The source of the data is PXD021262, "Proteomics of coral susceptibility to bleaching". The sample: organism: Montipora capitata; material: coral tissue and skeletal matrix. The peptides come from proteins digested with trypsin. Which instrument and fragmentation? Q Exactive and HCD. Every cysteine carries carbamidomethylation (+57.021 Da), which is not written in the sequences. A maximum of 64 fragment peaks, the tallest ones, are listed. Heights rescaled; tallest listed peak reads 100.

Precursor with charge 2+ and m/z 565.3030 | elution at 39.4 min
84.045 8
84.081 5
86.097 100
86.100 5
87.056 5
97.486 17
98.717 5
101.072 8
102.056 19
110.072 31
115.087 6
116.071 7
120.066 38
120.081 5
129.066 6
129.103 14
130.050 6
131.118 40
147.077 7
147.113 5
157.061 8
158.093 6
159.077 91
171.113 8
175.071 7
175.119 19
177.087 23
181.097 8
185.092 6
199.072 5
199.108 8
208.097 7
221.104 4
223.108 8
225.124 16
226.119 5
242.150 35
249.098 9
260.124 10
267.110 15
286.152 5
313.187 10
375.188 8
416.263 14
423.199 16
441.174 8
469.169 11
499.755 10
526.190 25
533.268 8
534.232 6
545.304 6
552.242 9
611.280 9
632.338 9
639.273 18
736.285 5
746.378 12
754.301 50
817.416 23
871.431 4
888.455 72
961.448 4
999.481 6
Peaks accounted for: {"imm(E-H2O)": 84.045, "imm(L/I)": 86.097, "imm(N)": 87.056, "imm(Q)": 101.072, "imm(E)": 102.056, "y1-NH3": 158.093, "y1": 175.119, "b2-NH3": 225.124, "b2": 242.150, "y2-NH3": 286.152, "b3": 313.187, "y3": 416.263, "y9-H2O++": 499.755, "y4": 545.304, "y5": 632.338, "y6": 746.378, "y7": 817.416, "y8-NH3": 871.431, "y8": 888.455, "y9-NH3": 999.481}
Leading candidate: LQAANSELQR [99%]
Modified residues: none
Precursor error: +2.4 ppm
Bond coverage: 7 of 9